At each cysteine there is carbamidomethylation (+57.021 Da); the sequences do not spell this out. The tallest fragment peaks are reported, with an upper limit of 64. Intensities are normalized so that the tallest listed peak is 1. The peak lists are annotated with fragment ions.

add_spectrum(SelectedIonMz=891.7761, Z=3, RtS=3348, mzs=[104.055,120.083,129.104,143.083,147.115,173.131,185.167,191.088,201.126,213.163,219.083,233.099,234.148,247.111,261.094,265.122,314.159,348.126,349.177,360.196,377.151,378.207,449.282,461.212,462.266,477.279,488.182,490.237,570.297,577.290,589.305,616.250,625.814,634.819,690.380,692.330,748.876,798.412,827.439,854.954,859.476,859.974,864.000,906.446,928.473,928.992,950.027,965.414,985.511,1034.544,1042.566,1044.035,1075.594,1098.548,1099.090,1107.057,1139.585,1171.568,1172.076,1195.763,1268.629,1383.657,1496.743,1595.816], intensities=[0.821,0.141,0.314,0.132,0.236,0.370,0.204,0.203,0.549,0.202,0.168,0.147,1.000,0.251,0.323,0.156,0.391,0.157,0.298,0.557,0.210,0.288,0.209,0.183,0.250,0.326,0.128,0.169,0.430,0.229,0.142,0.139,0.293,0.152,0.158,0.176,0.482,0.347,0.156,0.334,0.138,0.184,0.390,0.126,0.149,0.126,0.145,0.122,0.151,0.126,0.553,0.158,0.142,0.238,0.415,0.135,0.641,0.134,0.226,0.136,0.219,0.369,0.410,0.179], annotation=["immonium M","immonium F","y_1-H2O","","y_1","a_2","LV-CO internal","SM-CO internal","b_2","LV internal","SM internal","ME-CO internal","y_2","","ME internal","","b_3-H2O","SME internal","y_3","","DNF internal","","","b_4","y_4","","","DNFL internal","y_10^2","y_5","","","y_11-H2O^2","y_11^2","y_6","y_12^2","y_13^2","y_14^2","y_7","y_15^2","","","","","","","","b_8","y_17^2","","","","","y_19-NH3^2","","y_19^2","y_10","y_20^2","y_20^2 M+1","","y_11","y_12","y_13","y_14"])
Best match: LSMEQDNFLVLDEPTNHLDIDSK (near certain, 99%)
Modifications: none; Calculated mass: 2672.2640 Da; Precursor error: +15.9 ppm; Backbone bonds with an ion: 17 of 22; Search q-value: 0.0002; Order not fixed by the main ion series: L1-S2, Q5-D6, N7-F8, P14-N16

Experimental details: Enzyme used for proteolysis: trypsin. The mass spectrometer used was Q Exactive HF-X, with HCD as the fragmentation method.